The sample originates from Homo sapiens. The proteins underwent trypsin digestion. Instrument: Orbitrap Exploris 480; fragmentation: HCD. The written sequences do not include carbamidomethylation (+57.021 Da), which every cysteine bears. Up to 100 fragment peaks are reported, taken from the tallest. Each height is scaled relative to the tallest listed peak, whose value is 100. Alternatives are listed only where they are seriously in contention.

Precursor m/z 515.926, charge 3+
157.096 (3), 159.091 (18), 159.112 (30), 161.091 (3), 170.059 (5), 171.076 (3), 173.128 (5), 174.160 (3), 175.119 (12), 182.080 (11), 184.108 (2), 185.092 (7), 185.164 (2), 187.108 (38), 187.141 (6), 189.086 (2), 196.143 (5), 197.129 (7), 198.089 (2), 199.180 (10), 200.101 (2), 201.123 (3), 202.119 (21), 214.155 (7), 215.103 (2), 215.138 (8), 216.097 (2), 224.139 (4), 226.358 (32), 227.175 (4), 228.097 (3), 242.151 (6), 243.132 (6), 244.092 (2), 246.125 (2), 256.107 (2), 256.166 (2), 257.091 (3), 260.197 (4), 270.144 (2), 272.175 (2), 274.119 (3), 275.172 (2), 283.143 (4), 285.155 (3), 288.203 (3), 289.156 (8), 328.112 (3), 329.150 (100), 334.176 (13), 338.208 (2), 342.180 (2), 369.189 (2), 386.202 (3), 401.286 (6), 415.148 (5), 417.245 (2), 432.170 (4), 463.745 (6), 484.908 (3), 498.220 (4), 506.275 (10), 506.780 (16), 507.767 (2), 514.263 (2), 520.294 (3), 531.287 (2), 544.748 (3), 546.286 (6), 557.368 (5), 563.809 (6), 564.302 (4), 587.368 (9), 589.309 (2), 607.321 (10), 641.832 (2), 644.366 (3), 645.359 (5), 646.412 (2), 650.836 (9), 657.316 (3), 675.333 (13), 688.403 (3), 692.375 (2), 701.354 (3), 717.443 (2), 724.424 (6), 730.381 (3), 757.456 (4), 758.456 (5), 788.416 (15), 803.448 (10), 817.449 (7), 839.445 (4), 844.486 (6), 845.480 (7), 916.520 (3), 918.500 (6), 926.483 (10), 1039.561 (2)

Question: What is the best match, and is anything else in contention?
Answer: {"GSTSSSLSDHWLLR": "confident"}

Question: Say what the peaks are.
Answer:
- 175.119: y1
- 288.203: y2
- 401.286: y3
- 587.368: y4
- 724.424: y5
- 839.445: y6
- 926.483: y7
- 463.745: y7(2+)
- 1039.561: y8
- 520.294: y8(2+)
- 563.809: y9(2+)
- 607.321: y10(2+)
- 650.836: y11(2+)
- 701.354: y12(2+)
- 641.832: y11-H2O(2+)
- 228.097: b3-H2O
- 159.091: imm W
Probable second peptide in the scan: ITEMPSIIK, charge 2, m/z 516.29; its peaks: b2 215.138, y2 260.197, y5 557.368, y6 688.403, y7 817.449, y8 918.500